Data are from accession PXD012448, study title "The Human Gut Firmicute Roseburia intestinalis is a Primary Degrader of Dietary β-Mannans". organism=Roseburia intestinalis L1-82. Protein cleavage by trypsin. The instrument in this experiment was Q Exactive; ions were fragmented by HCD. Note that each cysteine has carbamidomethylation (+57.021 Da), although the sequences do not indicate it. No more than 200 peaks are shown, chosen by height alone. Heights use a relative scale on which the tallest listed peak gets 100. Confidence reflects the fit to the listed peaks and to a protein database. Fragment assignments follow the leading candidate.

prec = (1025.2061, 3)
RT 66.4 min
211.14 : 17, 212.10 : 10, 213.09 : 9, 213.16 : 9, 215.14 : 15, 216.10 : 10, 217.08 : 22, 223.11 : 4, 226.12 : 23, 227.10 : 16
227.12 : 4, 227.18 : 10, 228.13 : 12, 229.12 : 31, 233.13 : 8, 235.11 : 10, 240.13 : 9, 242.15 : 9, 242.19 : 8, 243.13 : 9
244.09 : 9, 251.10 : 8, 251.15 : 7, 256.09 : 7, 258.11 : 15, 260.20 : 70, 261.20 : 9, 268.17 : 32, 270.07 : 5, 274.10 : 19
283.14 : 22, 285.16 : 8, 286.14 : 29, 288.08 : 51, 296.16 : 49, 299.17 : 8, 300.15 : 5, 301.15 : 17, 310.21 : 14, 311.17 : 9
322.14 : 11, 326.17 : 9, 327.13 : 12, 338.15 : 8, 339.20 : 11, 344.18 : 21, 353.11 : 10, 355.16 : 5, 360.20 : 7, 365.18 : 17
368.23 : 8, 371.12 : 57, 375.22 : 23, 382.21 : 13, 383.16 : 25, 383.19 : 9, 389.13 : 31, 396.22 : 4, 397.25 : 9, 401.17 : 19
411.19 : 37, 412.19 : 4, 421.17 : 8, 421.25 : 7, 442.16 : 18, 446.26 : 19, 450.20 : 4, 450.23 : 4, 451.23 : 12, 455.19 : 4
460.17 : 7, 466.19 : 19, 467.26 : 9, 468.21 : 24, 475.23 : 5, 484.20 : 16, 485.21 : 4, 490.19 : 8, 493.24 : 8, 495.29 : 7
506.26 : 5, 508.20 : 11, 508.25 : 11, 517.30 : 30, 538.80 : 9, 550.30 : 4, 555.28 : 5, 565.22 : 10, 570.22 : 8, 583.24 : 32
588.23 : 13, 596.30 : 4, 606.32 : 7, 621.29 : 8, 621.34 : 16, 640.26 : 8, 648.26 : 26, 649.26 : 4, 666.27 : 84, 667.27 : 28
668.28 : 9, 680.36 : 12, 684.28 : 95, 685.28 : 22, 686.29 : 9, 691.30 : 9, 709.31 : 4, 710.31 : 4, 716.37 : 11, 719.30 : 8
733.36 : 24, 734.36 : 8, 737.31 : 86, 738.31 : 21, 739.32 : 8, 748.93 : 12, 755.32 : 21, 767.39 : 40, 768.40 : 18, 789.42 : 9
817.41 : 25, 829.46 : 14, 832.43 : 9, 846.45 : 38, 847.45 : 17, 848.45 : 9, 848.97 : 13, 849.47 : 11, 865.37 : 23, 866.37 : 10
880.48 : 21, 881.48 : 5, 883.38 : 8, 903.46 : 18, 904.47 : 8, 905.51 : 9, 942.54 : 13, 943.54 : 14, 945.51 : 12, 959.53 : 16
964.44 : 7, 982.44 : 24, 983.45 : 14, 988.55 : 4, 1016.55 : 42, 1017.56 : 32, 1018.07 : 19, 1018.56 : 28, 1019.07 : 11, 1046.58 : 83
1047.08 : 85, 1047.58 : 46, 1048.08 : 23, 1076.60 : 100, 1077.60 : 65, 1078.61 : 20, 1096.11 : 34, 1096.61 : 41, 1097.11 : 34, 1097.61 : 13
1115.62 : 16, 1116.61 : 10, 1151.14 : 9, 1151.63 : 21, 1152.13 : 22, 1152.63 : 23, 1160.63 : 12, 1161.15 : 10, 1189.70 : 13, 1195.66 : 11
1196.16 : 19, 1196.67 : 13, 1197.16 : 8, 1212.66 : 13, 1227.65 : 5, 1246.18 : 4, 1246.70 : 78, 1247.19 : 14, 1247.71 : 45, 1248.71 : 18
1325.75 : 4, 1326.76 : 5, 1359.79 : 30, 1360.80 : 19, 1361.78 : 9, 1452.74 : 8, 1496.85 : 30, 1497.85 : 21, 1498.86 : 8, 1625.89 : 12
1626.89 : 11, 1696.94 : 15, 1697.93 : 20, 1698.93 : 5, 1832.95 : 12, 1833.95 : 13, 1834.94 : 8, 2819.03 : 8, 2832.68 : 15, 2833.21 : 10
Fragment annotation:
* 260.20 = y2
* 375.22 = y3
* 446.26 = y4
* 517.30 = y5
* 680.36 = y6
* 767.39 = y7
* 880.48 = y8
* 1076.60 = y10
* 538.80 = y10(2+)
* 1246.70 = y12
* 1359.79 = y13
* 1496.85 = y14
* 748.93 = y14(2+)
* 1625.89 = y15
* 1696.94 = y16
* 848.97 = y16(2+)
* 905.51 = y17(2+)
* 1046.58 = y20(2+)
* 1096.11 = y21(2+)
* 1195.66 = y23(2+)
* 1246.18 = y24(2+)
* 296.16 = b3
* 411.19 = b4
* 468.21 = b5
* 583.24 = b6
* 684.28 = b7
* 755.32 = b8
* 883.38 = b9
* 982.44 = b10
* 242.19 = y2-H2O
* 1151.14 = y22-H2O(2+)
* 1151.63 = y22-NH3(2+)
* 450.20 = b5-H2O
* 565.22 = b6-H2O
* 666.27 = b7-H2O
* 737.31 = b8-H2O
* 865.37 = b9-H2O
* 964.44 = b10-H2O
* 268.17 = a3
* 383.19 = a4
* 211.14 = LP internal
* 213.16 = VI internal
* 217.08 = DT internal
* 223.11 = SY-CO internal
* 226.12 = PQ internal
* 228.13 = QV internal
* 229.12 = ID internal
* 235.11 = YA internal
* 242.15 = QI internal
* 251.10 = SY internal
* 251.15 = HL internal
* 256.09 = GDT-H2O internal
* 258.11 = AAD internal
* 274.10 = GDT internal
* 283.14 = GPQ internal
* 285.16 = QVG internal
* 286.14 = IDG internal
* 288.08 = DGD internal
* 299.17 = AQV internal
* 300.15 = AID internal
* 301.15 = TAQ internal
* 310.21 = LPV internal
* 322.14 = SYA internal
* 338.15 = AEH internal
* 339.20 = PQI internal
* 382.21 = QVGP internal
* 389.13 = DGDT internal
* 396.22 = GPQI internal
* 397.25 = PVIS internal
* 401.17 = IDGD internal
* 421.17 = YAAD internal
* 421.25 = HLGL internal
* 451.23 = IAEH internal
* 227.12 = PQ internal iso1
* 261.20 = y2 iso1
* 412.19 = b4 iso1
* 667.27 = b7-H2O iso1
* 668.28 = b7-H2O iso2
* 685.28 = b7 iso1
* 686.29 = b7 iso2
* 738.31 = b8-H2O iso1
* 739.32 = b8-H2O iso2
* 768.40 = y7 iso1
* 849.47 = y16(2+) iso1
* 866.37 = b9-H2O iso1
* 881.48 = y8 iso1
* 983.45 = b10 iso1
* 1047.08 = y20(2+) iso1
* 1047.58 = y20(2+) iso2
* 1048.08 = y20(2+) iso3
* 1077.60 = y10 iso1
* 1078.61 = y10 iso2
* 1096.61 = y21(2+) iso1
* 1097.11 = y21(2+) iso2
* 1097.61 = y21(2+) iso3
* 1152.13 = y22-NH3(2+) iso1
* 1152.63 = y22-NH3(2+) iso2
* 1196.16 = y23(2+) iso1
* 1196.67 = y23(2+) iso2
* 1197.16 = y23(2+) iso3
* 1247.71 = y12 iso1
* 1248.71 = y12 iso2
* 1360.80 = y13 iso1
* 1497.85 = y14 iso1
* 1498.86 = y14 iso2
* 1626.89 = y15 iso1
* 1697.93 = y16 iso1
* 1698.93 = y16 iso2
Interpretation: [Gln->pyro-Glu]-QAIDGDTAQVGPQIAEHLGLPVISYAADIK - confident, 99%
Mods: cyclisation to pyroglutamate on the N-terminus | Calculated mass: 3072.5768 Da | Precursor error: +6.4 ppm | Bond coverage: 22 of 29 | Neutral mass: 3072.596 Da